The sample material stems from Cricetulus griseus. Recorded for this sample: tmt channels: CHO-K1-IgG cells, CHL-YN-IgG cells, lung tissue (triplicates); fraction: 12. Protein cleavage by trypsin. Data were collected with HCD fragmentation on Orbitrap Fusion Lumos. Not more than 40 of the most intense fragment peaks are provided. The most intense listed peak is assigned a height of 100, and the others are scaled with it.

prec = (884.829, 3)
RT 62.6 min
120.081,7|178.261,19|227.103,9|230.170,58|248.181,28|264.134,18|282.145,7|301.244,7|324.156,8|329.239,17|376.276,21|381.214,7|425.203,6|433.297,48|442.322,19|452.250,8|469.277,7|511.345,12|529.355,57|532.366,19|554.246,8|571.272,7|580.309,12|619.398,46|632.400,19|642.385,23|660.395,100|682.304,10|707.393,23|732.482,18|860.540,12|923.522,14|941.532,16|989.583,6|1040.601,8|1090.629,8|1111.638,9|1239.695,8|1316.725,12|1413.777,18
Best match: [TMT6plex]-VLSMPPSVAQPPETEQLSVGK[TMT6plex], very high
Calculated monoisotopic mass: 2651.4610 Da
Explained intensity: 91%
Bonds covered: 17 of 20
Precursor neutral mass: 2651.465 Da
Residues the ladder does not order: P5-S7, P12-E13
Assignments:
mz,ion
660.395,b4
230.170,tag ion
529.355,b3
433.297,y2
619.398,y4
642.385,b4-H2O
707.393,y11 2+
376.276,y1
532.366,y3
442.322,b2
632.400,a4
1413.777,y11
264.134,int(PPS-H2O)
732.482,y5
329.239,b1
941.532,b7
923.522,b7-H2O
1316.725,y10
580.309,int(PPSVAQ)
860.540,y6
511.345,b3-H2O
682.304,int(PPETEQ)
227.103,int(PE)
1111.638,b9
324.156,int(PPE)
452.250,int(PPSVA)
1040.601,b8
1239.695,b10
554.246,int(PPETE)
1090.629,y8
282.145,int(PPS)
301.244,a1
381.214,int(PPSV)
425.203,int(PPET)
989.583,y7